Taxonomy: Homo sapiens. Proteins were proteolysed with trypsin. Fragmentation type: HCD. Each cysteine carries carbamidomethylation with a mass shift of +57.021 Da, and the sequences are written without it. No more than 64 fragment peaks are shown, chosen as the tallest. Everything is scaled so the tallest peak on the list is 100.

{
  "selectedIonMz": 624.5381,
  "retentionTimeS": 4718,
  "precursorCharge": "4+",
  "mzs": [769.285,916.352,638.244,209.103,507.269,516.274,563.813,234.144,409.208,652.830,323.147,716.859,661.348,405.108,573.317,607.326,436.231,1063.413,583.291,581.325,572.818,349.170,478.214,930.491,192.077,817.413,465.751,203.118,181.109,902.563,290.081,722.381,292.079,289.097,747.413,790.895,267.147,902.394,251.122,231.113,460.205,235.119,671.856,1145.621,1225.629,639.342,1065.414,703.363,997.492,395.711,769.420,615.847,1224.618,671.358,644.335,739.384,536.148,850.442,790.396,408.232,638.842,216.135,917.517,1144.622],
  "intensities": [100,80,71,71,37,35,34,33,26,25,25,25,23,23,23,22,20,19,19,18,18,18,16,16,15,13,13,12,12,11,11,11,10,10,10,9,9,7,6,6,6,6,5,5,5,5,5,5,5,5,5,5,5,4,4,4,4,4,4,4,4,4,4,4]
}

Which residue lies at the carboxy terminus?
Lysine, K.

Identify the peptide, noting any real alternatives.
AHNIFPHITLCQFFMCEDSK (99%)

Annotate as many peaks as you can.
{"769.285": "y6", "916.352": "y7", "638.244": "y5", "209.103": "b2", "507.269": "b9-18(2+)", "516.274": "b9(2+)", "563.813": "b10-18(2+)", "234.144": "y2", "409.208": "b7(2+)", "652.830": "b11(2+)", "323.147": "b3", "716.859": "b12(2+)", "405.108": "int. CED", "573.317": "b10(2+) iso1", "436.231": "b4", "1063.413": "y8", "583.291": "b5", "572.818": "b10(2+)", "349.170": "y3", "478.214": "y4", "930.491": "b8", "817.413": "b7", "465.751": "b8(2+)", "181.109": "a2", "290.081": "int. CE", "292.079": "int. MC", "289.097": "int. CQ", "460.205": "y4-18", "235.119": "int. PH", "1145.621": "b10 iso1", "536.148": "int. MCED", "790.396": "b13(2+)", "408.232": "a4", "216.135": "y2-18", "1144.622": "b10"}

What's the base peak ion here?
Ion y6 is the peak at m/z 769.285: the last 6 residues (MCEDSK), charge 1+.

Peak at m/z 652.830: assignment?
The peak at m/z 652.830 is the ion b11(2+), which here means the first 11 residues (AHNIFPHITLC), charge 2+.

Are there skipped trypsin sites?
None.

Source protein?
Ubiquitin-associated and SH3 domain-containing protein B (UBASH3B, Q8TF42), residues 120 to 139.